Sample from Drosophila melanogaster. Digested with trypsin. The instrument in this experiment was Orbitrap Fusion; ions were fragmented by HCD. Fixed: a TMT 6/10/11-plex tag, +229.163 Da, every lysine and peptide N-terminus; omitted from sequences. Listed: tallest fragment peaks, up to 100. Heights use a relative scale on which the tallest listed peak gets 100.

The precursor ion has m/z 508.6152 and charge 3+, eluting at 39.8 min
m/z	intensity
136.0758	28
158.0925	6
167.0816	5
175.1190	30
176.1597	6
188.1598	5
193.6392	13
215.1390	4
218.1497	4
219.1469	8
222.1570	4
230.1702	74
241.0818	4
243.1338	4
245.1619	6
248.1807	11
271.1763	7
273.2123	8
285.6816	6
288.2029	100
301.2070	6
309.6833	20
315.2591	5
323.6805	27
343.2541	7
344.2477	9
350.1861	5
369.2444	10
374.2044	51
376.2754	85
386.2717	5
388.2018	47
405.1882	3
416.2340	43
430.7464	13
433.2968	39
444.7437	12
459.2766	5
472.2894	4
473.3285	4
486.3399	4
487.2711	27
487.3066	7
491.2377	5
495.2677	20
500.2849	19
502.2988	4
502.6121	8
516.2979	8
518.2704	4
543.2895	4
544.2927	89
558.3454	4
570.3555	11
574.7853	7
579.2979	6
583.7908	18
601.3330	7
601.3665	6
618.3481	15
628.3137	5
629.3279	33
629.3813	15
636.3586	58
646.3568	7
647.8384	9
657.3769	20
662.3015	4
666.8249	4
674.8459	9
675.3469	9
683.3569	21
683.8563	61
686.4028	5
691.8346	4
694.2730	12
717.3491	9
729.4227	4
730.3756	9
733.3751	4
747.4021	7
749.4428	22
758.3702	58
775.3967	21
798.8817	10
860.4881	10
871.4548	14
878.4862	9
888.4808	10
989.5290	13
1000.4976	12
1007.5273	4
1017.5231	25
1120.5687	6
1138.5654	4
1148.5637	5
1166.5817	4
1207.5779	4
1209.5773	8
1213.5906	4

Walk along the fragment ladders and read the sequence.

From precursor m/z 508.6152 and charge 3+, the neutral mass comes to 1522.824 Da.

In the y series, reading runs from the C-terminus and begins at water plus a proton (19.018):
y1 376.2754: +357.2576 = K(+229.16)
y3 636.3586: +260.0832 = perhaps E + M (order unknown)
y4 749.4428: +113.0842 = L/I
y5 878.4862: +129.0434 = E
y6 1007.5273: +129.0411 = E
y7 1138.5654: +131.0381 = M
From: last y ion; to: whole peptide (MH+); difference: 385.27 = R with the terminal +229.16

b ladder (N-terminus first), start = proton (1.007):
b1 386.2717: +385.2644 = R with the terminal +229.16
b3 646.3568: +260.0851 = perhaps E + M (order unknown)
b4 775.3967: +129.0399 = E
b5 888.4808: +113.0841 = L/I
b6 1017.5231: +129.0423 = E
b7 1148.5637: +131.0406 = M
How far from the last b ion to MH+ minus water? 357.26 = K(+229.16)

RMEELEMK matches; calculated mass 1522.825 Da. The steps do not tell L from I, so the letters chosen there are not shown by the ladders.

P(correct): 0.99
Assigned peaks:
y(1)	376.28
whole tag	230.17
b(4)-NH3	758.37
y(3)	636.36
b(4)++	388.20
b(3)-NH3	629.33
b(3)++	323.68
b(6)	1017.52
y(4)	749.44
b(4)	775.40
b(2)-NH3	500.28
y(3)-H2O	618.35
b(5)-NH3	871.45
a(6)	989.53
b(1)++	193.64
b(5)++	444.74
b(6)-NH3	1000.50
a(5)	860.49
b(5)	888.48
y(5)	878.49
parent-H2O+++	502.61
a(4)	747.40
b(3)	646.36
b(7)++	574.79
a(7)	1120.57
b(1)	386.27
b(7)	1148.56
y(7)	1138.57
y(6)	1007.53